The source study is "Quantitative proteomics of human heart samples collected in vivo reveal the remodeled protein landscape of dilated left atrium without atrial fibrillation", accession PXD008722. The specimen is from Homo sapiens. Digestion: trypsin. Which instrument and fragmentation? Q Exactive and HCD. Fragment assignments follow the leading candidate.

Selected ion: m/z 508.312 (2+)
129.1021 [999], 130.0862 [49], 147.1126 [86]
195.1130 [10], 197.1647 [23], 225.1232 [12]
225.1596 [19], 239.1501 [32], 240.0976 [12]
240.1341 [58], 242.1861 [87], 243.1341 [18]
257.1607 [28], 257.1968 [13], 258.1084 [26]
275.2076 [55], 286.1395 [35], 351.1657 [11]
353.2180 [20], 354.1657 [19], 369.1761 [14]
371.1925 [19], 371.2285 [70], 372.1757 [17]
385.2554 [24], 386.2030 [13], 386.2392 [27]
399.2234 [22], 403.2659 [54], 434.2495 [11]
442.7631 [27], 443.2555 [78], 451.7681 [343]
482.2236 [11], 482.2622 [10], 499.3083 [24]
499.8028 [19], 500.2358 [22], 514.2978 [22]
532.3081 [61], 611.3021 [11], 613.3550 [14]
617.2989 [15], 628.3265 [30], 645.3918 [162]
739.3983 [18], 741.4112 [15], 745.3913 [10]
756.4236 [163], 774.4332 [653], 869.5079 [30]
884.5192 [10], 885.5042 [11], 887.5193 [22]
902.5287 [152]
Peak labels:
m/z 147.11: y1+
m/z 275.21: y2+
m/z 403.27: y3+
m/z 532.31: y4+
m/z 645.39: y5+
m/z 774.43: y6+
m/z 902.53: y7+
m/z 451.77: y7++
m/z 242.19: b2+
m/z 371.23: b3+
m/z 613.36: b5+
m/z 741.41: b6+
m/z 869.51: b7+
m/z 129.10: y1-H2O+
m/z 130.09: y1-NH3+
m/z 257.20: y2-H2O+
m/z 385.26: y3-H2O+
m/z 386.24: y3-NH3+
m/z 514.30: y4-H2O+
m/z 756.42: y6-H2O+
m/z 884.52: y7-H2O+
m/z 885.50: y7-NH3+
m/z 442.76: y7-H2O++
m/z 443.26: y7-NH3++
m/z 225.16: b2-NH3+
m/z 353.22: b3-H2O+
m/z 499.31: prec-H2O++
m/z 225.12: int EL-H2O
m/z 240.10: int EQ-H2O
m/z 243.13: int EL
m/z 257.16: int QK
m/z 258.11: int EQ
m/z 354.17: int ELE-H2O
m/z 371.19: int LEQ
m/z 372.18: int ELE
m/z 386.20: int EQK
m/z 500.24: int ELEQ
ID: IKELEQKK - 0.99
Modified residues: none; Monoisotopic mass: 1014.6073 Da; Intensity explained: 91%; Bonds covered: 7 of 7; Organism: Homo sapiens; Observed mass: 1014.609 Da; Order taken from the database: none